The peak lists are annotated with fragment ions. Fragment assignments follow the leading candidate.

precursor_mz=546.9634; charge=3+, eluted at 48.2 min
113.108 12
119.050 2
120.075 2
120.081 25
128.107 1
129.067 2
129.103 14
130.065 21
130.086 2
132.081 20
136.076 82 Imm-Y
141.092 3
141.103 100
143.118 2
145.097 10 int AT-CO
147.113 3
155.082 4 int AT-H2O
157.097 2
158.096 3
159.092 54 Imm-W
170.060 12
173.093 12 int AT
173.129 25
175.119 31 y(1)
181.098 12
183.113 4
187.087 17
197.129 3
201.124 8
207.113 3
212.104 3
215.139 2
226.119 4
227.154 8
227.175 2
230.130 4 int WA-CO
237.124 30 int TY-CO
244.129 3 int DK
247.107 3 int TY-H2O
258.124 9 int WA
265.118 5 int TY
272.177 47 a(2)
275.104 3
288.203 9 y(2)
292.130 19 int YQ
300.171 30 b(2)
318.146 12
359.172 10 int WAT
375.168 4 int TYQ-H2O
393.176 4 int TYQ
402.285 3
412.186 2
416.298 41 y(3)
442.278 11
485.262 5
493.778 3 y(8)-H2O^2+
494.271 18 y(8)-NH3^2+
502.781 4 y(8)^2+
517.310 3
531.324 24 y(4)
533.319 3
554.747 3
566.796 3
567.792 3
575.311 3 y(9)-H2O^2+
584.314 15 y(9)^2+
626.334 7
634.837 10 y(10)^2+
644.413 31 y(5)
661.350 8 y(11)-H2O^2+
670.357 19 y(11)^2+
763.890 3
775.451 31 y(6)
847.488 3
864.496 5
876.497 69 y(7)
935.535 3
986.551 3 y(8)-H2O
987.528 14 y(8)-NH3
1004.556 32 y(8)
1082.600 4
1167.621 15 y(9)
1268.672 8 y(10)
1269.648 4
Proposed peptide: IWATYQTMLDKIR
Assignment confidence: 99%
Backbone bonds with an ion: 11 of 12; Protein's organism: Mus musculus; Measured neutral mass: 1637.868 Da; Residues whose order the peaks leave open: I1-W2

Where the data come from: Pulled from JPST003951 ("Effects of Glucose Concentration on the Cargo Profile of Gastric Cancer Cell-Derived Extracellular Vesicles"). Species sampled: Mus musculus. Conditions of this sample: strain: GAN-KP gastric cancer cells; material: extracellular vesicles from conditioned medium. enzyme=trypsin. Instrument | Q Exactive.